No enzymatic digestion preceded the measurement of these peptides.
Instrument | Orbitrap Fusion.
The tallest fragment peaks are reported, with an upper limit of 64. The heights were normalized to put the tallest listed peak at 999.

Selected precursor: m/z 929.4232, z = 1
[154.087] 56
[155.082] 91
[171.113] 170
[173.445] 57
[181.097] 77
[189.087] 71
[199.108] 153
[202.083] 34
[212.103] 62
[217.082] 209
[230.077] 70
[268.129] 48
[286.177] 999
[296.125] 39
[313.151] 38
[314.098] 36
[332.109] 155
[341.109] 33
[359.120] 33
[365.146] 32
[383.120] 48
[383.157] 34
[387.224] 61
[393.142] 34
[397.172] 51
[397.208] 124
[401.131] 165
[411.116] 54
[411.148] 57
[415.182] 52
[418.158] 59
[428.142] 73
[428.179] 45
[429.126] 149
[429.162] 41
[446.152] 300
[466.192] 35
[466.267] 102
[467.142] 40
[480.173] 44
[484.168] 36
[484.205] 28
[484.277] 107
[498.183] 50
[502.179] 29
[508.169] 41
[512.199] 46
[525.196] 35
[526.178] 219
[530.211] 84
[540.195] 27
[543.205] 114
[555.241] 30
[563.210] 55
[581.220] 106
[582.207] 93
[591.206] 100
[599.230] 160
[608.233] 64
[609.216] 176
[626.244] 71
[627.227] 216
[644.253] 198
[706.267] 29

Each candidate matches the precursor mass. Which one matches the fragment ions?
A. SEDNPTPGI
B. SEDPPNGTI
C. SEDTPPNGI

Candidate A, SEDNPTPGI. How many b and y ions match? 8 for A, 3 for B and 3 for C.

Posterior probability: 0.99
Peak labels:
286.177  y3
446.152  b4
526.178  b5-17
627.227  b6-17
217.082  b2
644.253  b6
171.113  y2-18
332.109  b3
199.108  internal-PT
429.126  b4-17
543.205  b5
484.277  y5
466.267  y5-18
155.082  internal-PG
181.097  internal-PT-18
428.142  b4-18
626.244  b6-18
189.087  a2
230.077  internal-DN
212.103  internal-NP
387.224  y4
418.158  a4
428.179  internal-DNPT
313.151  internal-NPT
525.196  b5-18
202.083  internal-DN-28
341.109  internal-EDN-18
359.120  internal-EDN